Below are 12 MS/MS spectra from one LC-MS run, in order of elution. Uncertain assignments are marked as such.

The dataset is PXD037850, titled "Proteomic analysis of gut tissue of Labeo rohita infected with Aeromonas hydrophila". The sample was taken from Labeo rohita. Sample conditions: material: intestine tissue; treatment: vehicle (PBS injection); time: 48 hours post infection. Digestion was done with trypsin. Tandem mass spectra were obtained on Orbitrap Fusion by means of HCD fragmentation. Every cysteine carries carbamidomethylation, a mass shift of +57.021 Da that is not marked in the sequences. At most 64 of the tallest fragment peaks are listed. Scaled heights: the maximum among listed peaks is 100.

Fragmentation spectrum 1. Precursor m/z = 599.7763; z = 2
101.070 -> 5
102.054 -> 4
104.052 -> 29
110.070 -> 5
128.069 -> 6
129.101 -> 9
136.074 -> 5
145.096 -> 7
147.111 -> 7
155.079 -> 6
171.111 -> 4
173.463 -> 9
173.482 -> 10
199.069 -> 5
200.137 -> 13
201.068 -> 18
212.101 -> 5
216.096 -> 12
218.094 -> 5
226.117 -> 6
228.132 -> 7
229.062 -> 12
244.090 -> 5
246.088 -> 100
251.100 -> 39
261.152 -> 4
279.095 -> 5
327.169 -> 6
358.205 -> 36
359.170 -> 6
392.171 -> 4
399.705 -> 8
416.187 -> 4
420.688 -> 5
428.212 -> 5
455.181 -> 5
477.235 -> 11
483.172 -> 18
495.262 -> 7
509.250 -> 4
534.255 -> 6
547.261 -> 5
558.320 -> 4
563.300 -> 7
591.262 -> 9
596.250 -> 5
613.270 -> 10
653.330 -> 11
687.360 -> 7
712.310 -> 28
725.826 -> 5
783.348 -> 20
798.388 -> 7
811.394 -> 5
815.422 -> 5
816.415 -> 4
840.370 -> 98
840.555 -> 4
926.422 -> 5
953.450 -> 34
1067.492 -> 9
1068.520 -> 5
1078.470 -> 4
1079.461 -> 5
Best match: MNIGAGCHPNK (99%)
Formula: C48H79N17O15S2
Bond coverage: 9 of 10
Fragment ions: 104.052 immonium M, 110.070 immonium H, 129.101 y1-H2O, 147.111 y1, 171.111 int IG, 200.137 int NI-CO, 212.101 int PN, 218.094 a2, 228.132 int NI, 229.062 b2-NH3, 246.088 b2, 261.152 y2, 358.205 y3, 359.170 b3, 416.187 b4, 420.688 y8(2+), 477.235 y9(2+), 495.262 y4, 534.255 y10(2+), 591.262 precursor-NH3(2+), 712.310 y6, 783.348 y7, 840.370 y8, 953.450 y9, 1067.492 y10

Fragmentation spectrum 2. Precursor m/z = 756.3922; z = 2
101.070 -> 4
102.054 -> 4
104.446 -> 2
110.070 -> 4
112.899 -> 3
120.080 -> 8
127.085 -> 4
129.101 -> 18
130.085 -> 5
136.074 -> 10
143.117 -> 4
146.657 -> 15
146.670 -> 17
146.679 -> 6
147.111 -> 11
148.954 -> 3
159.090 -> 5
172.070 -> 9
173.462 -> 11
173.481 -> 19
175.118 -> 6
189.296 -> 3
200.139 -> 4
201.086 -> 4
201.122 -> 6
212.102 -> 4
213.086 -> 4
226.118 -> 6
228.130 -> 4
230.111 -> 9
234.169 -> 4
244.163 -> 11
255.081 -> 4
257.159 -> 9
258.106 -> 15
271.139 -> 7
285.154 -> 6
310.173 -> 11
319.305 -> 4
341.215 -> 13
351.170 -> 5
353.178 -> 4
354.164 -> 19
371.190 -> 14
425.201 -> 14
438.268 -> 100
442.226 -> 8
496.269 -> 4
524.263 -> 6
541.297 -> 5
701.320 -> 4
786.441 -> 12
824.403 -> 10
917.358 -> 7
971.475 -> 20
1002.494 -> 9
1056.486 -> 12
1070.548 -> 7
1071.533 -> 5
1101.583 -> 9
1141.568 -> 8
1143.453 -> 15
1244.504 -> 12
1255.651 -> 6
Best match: QELAVFSSPDPPPK (99%)
Formula: C69H106N16O22
Bond coverage: 9 of 13
Fragment ions: 101.070 a1, 102.054 immonium E, 120.080 immonium F, 129.101 y1-H2O, 130.085 y1-NH3, 147.111 y1, 213.086 int PD, 230.111 a2, 244.163 y2, 258.106 b2, 341.215 y3, 353.178 b3-H2O, 354.164 b3-NH3, 371.190 b3, 425.201 b4-NH3, 438.268 y4, 442.226 b4, 524.263 b5-NH3, 541.297 b5, 824.403 y8, 971.475 y9, 1056.486 b10-H2O, 1070.548 y10, 1141.568 y11

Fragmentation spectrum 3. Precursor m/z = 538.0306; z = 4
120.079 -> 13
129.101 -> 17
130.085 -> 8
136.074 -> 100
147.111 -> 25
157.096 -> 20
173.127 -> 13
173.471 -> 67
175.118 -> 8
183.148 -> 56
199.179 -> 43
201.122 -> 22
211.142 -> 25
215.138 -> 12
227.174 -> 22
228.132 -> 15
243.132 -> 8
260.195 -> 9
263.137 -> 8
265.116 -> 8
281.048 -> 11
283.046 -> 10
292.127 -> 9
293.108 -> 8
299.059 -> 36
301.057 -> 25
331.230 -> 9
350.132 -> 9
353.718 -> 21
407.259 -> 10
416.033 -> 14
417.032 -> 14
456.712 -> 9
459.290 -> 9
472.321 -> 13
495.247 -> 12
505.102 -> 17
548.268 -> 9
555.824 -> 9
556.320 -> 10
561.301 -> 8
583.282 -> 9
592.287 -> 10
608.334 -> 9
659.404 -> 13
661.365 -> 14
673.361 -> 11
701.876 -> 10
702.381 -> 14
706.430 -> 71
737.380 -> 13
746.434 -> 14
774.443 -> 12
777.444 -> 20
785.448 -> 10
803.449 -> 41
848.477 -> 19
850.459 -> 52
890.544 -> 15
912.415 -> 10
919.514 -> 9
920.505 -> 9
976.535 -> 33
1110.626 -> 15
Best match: KHEALMSDLSAYGSSIQALK (90%)
Formula: C93H153N25O31S
Bond coverage: 9 of 19
Fragment ions: 129.101 y1-H2O, 130.085 y1-NH3, 136.074 immonium Y, 147.111 y1, 260.195 y2, 292.127 int AYG, 331.230 y3, 456.712 b8(2+), 459.290 y4, 583.282 b11-H2O(2+), 592.287 b11(2+), 659.404 y6, 746.434 y7, 785.448 y8-H2O, 803.449 y8, 912.415 b8

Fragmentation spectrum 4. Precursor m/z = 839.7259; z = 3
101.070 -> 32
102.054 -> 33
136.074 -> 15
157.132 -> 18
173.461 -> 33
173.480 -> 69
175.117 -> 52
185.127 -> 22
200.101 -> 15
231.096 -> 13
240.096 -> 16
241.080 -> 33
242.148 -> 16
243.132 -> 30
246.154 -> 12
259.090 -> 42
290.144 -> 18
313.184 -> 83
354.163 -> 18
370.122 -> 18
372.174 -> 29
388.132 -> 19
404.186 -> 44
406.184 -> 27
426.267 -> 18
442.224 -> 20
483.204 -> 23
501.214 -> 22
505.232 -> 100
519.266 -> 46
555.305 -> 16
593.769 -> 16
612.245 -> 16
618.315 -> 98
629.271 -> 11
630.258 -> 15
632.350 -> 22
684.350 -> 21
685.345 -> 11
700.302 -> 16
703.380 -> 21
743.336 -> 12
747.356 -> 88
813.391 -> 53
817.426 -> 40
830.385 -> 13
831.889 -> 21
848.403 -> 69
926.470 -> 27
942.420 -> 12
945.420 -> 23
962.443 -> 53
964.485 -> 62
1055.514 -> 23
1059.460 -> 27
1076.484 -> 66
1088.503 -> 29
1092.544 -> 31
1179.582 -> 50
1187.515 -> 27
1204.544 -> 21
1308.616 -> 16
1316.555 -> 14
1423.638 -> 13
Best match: IAQLEEELEEEQNNTELTNDR (99%)
Formula: C102H165N29O45
Bond coverage: 18 of 20
Fragment ions: 101.070 immonium Q, 102.054 immonium E, 157.132 a2, 175.117 y1, 185.127 b2, 200.101 int AQ, 231.096 int TE, 241.080 int EE-H2O, 242.148 int QL, 243.132 int LE, 259.090 int EE, 290.144 y2, 313.184 b3, 354.163 int LEE-H2O, 370.122 int EEE-H2O, 372.174 int LEE, 388.132 int EEE, 404.186 y3, 426.267 b4, 442.224 int AQLE, 501.214 int LEEE, 505.232 y4, 555.305 b5, 593.769 y10-H2O(2+), 618.315 y5, 684.350 b6, 747.356 y6, 813.391 b7, 830.385 y7-H2O, 848.403 y7, 926.470 b8, 945.420 y8-NH3, 962.443 y8, 1055.514 b9, 1059.460 y9-NH3, 1076.484 y9, 1187.515 y10-NH3, 1204.544 y10, 1316.555 y11-NH3, 1423.638 b12-H2O

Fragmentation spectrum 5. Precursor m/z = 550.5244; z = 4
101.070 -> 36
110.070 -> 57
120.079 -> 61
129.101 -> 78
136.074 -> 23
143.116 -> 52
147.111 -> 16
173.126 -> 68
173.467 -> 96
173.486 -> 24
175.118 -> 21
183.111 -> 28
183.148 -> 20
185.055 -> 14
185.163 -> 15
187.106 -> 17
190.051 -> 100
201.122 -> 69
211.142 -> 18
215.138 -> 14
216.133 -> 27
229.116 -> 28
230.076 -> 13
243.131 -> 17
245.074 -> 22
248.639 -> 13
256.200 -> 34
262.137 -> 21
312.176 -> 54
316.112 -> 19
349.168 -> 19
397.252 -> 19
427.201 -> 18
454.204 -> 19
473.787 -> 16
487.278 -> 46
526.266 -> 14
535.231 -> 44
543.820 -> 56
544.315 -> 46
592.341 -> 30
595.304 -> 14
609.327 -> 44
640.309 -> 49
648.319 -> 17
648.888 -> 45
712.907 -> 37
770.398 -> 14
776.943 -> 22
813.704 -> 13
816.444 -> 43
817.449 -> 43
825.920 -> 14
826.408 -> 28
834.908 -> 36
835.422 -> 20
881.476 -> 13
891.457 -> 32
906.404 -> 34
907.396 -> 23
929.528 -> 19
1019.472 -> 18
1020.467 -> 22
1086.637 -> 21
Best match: (ac)-M(ox)EVIEDSHLHLEVPDLHK (90%)
Formula: C96H151N25O32S
Bond coverage: 7 of 17
Fragment ions: 110.070 immonium H, 129.101 y1-H2O, 147.111 y1, 190.051 b1, 397.252 y3, 609.327 y5, 770.398 y13(2+), 825.920 y14-H2O(2+), 826.408 y14-NH3(2+), 834.908 y14(2+), 891.457 y15(2+)

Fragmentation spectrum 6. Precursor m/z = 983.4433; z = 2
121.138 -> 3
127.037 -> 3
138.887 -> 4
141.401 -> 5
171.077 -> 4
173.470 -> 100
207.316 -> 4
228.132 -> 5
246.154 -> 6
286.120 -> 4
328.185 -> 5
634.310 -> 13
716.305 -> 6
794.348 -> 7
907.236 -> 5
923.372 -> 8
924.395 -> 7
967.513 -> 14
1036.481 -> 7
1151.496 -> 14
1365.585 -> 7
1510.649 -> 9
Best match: VDIEGSDVDIECPEGGFK (90%)
Formula: C83H128N20O33S
Bond coverage: 8 of 17
Fragment ions: 328.185 b3, 634.310 y6, 716.305 b7, 794.348 y7, 923.372 y8, 1036.481 y9, 1151.496 y10, 1365.585 y12

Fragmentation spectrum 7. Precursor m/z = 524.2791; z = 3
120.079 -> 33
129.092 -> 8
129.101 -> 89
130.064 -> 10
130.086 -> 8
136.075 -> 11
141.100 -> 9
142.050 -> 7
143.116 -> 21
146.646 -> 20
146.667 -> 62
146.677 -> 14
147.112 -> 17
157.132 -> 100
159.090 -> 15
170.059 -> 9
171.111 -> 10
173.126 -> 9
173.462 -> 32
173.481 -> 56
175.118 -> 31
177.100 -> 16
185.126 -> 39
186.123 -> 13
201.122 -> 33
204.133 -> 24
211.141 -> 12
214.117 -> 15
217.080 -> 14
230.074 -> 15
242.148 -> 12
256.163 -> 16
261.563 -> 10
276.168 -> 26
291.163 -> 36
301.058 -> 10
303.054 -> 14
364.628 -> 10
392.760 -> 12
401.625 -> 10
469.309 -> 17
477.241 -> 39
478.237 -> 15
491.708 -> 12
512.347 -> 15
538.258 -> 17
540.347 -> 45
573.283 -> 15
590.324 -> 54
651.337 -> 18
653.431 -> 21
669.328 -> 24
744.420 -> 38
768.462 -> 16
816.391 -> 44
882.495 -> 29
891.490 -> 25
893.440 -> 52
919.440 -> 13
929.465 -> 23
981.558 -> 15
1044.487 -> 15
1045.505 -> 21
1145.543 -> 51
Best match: ALAAVTDLFEEHVR (90%)
Formula: C70H111N19O22
Bond coverage: 8 of 13
Fragment ions: 120.079 immonium F, 157.132 a2, 175.118 y1, 185.126 b2, 242.148 int AAV, 256.163 b3, 573.283 y9(2+), 669.328 y5, 816.391 y6, 929.465 y7, 1044.487 y8, 1145.543 y9
Apparently also in the isolation window: KGGIIAIDNVLWSGK/3 at m/z 524.30, with 147.112 y1, 186.123 b2, 204.133 y2, 291.163 y3, 469.309 b5, 477.241 y4, 540.347 b6, 590.324 y5, 653.431 b7, 882.495 b9, 981.558 b10

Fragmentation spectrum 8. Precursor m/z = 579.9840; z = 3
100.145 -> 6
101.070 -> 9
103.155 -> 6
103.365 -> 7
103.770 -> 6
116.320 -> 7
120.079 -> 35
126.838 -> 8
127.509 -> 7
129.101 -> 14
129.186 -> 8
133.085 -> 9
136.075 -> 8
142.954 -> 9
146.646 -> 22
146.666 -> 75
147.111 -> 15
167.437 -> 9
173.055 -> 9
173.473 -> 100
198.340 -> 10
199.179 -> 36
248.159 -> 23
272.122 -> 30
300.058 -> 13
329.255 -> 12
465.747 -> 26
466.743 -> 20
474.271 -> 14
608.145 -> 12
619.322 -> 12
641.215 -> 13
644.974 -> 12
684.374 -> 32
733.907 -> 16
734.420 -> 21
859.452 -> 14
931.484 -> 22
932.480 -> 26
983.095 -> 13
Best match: GDVVLQSEHVIEALTK (90%)
Formula: C76H128N20O26
Bond coverage: 5 of 15
Fragment ions: 101.070 immonium Q, 129.101 y1-H2O, 147.111 y1, 173.055 b2, 248.159 y2, 272.122 b3, 619.322 y11-NH3(2+), 684.374 y12(2+), 733.907 y13(2+)

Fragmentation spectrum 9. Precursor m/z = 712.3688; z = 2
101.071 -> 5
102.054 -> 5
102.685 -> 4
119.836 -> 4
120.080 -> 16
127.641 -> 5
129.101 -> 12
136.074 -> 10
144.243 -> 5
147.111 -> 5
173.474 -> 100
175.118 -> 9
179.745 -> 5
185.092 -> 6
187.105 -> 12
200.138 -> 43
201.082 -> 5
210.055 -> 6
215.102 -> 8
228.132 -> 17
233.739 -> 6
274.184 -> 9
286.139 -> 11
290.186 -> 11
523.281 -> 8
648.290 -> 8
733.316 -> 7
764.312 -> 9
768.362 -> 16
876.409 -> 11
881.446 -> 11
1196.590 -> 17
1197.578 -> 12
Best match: NLSDLLMNTQFK (90%)
Formula: C62H102N16O20S
Bond coverage: 5 of 11
Fragment ions: 101.071 immonium Q, 120.080 immonium F, 129.101 y1-H2O, 147.111 y1, 200.138 a2, 228.132 b2, 523.281 y4, 768.362 y6, 881.446 y7, 1196.590 y10

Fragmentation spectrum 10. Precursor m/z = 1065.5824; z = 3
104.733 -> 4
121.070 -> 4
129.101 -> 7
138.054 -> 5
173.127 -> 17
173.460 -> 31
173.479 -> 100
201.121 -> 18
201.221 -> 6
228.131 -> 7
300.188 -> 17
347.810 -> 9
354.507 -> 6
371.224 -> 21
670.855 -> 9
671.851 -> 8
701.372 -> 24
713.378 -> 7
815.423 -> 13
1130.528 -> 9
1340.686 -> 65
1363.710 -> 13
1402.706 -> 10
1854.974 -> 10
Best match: SIVAVNENPAVHGLIVQLPLDSINPINTEK (60%)
Fragment ions: 129.101 y1-H2O, 173.127 a2, 201.121 b2, 228.131 int VQ, 300.188 b3, 371.224 b4, 670.855 y12(2+), 701.372 y6, 713.378 b7, 815.423 y7, 1340.686 y12

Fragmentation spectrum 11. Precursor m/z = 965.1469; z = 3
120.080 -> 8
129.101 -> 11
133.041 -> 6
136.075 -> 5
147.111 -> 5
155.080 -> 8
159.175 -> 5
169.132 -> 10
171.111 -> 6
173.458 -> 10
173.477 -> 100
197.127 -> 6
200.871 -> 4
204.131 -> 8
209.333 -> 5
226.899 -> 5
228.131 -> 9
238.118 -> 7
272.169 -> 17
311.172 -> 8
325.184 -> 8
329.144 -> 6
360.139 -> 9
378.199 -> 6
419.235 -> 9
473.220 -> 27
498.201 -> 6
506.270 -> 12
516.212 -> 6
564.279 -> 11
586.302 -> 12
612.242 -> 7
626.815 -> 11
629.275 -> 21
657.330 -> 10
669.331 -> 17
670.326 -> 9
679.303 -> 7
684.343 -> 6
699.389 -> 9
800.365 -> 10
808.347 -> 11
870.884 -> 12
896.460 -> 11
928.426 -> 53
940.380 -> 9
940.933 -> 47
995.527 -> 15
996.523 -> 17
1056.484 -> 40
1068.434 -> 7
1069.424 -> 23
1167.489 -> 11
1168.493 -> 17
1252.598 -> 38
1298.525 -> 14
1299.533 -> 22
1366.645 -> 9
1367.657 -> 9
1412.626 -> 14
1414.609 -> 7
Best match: LTEEILNTVPGISCNPVQGAMYSFPR (99%)
Formula: C127H201N33O40S2
Bond coverage: 13 of 25
Fragment ions: 120.080 immonium F, 133.041 immonium C(cam), 136.075 immonium Y, 155.080 int PG, 171.111 int GI, 197.127 b2-H2O, 228.131 int LN, 272.169 y2, 325.184 int PVQ, 360.139 int TEE, 419.235 y3, 473.220 b4, 506.270 y4, 586.302 b5, 626.815 y11(2+), 669.331 y5, 699.389 b6, 800.365 y6, 896.460 b8-H2O, 928.426 y8, 940.933 y17(2+), 995.527 b9-H2O, 996.523 b9-NH3, 1056.484 y9, 1252.598 y11, 1366.645 y12, 1367.657 y12 M+1
Apparently also in the isolation window: MGPTELMVEMEDWSGSK/2 at m/z 963.92, with 147.111 y1, 516.212 b5, 679.303 y6, 1167.489 y10, 1298.525 y11

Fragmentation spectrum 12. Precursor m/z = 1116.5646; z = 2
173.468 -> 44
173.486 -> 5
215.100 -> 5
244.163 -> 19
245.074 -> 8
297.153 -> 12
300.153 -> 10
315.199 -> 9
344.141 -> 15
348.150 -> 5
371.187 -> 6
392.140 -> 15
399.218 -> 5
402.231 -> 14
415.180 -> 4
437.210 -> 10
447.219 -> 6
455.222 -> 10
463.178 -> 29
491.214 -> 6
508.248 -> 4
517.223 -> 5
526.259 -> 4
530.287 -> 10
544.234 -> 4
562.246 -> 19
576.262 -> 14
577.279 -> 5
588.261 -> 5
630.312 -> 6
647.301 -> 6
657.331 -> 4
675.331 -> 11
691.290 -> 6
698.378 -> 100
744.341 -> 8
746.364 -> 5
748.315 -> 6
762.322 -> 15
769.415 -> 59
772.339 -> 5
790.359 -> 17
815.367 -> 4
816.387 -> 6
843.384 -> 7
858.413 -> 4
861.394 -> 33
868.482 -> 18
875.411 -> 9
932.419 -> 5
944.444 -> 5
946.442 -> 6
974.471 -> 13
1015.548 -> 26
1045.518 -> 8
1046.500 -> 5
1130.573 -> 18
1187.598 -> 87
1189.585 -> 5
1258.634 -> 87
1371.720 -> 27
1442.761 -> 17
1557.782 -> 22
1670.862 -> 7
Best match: VDEFALDALAGDFVAPAQSAPK (99%)
Formula: C101H154N24O33
Bond coverage: 18 of 21
Fragment ions: 215.100 b2, 244.163 y2, 245.074 int DE, 297.153 int PAQ, 300.153 int ALD, 315.199 y3, 344.141 b3, 348.150 int EFA, 371.187 int ALDA, 392.140 int DEF, 402.231 y4, 447.219 int FALD, 455.222 int PAQSA, 463.178 int DEFA, 491.214 b4, 530.287 y5, 544.234 b5-H2O, 562.246 b5, 675.331 b6, 698.378 y7, 769.415 y8, 772.339 b7-H2O, 790.359 b7, 843.384 b8-H2O, 861.394 b8, 868.482 y9, 974.471 b9, 1015.548 y10, 1045.518 b10, 1130.573 y11, 1187.598 y12, 1258.634 y13, 1371.720 y14, 1442.761 y15, 1557.782 y16, 1670.862 y17